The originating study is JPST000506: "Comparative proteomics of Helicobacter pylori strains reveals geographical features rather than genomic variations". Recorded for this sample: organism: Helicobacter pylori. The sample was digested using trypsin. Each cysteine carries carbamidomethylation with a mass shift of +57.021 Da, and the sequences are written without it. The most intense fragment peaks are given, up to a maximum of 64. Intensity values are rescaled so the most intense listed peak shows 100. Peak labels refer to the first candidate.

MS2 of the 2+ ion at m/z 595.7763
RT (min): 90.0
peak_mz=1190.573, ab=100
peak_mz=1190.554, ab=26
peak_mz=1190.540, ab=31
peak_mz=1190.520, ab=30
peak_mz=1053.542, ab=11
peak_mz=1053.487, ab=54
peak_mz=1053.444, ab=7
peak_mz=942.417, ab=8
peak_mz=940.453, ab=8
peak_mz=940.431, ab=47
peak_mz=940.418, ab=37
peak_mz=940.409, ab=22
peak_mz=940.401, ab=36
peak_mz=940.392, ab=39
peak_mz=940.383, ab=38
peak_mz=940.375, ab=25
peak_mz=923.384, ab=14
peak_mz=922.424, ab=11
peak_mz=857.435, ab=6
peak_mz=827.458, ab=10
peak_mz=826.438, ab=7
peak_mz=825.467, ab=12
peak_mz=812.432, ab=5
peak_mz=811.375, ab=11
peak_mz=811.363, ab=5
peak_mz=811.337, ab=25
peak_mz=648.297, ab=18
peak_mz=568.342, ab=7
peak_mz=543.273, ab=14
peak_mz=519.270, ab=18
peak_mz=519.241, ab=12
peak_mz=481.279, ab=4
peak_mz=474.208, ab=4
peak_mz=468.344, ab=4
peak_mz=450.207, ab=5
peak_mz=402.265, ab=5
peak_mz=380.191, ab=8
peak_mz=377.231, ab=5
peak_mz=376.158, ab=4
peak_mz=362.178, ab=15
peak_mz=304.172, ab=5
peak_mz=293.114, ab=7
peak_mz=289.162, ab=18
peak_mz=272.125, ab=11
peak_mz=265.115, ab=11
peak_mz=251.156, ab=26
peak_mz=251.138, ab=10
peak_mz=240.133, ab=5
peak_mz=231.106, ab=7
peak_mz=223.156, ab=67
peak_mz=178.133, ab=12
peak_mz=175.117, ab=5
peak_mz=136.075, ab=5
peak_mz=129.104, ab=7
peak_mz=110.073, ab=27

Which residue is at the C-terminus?
Arginine [R].

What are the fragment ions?
| m/z | ion |
|---|---|
| 175.117 | y(1) |
| 289.162 | y(2) |
| 648.297 | y(5) |
| 811.363 | y(6) |
| 940.401 | y(7) |
| 1053.487 | y(8) |
| 380.191 | b(3) |
| 923.384 | y(7)-NH3 |
| 362.178 | b(3)-H2O |
| 223.156 | a(2) |
| 1190.540 | precursor |
| 110.073 | immonium H |
| 136.075 | immonium Y |

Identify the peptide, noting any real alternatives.
HIEYETENR (0.99)

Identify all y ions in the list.
y1, y2, y5, y6, y7 and y8.

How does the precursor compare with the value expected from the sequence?
Calculated m/z 595.7755 implies an error of +1.4 ppm.